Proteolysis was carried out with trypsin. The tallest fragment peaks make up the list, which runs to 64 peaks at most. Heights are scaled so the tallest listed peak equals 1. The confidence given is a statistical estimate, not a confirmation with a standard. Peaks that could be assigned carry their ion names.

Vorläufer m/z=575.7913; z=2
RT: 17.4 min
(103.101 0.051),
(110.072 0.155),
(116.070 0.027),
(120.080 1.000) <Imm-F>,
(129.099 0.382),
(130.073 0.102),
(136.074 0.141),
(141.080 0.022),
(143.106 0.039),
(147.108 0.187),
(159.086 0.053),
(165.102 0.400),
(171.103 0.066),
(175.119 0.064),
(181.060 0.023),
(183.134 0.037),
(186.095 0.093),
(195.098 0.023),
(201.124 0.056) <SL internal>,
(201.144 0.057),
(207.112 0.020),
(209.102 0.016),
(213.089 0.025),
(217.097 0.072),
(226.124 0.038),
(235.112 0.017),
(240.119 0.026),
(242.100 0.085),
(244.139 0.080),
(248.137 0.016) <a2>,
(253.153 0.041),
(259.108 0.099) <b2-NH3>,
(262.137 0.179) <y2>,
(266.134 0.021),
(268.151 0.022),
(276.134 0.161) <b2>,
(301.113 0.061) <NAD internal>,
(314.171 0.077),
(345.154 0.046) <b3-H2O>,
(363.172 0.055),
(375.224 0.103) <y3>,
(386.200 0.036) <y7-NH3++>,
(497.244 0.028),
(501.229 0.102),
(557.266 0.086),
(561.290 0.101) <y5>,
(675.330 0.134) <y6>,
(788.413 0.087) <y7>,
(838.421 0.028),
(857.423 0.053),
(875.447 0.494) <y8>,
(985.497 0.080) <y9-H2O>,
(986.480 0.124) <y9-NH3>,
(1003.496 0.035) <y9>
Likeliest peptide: FQSLNADIN[+0.9840]K
Conf.: near certain, 99%
Modified residues: deamidation on N9 | Precursor mass error: +1.3 ppm | Explained intensity: 50% | Backbone bonds with an ion: 7 of 9 | Neutral mass: 1149.568 Da | Stretches of unproven order: A6-D7, N9-K10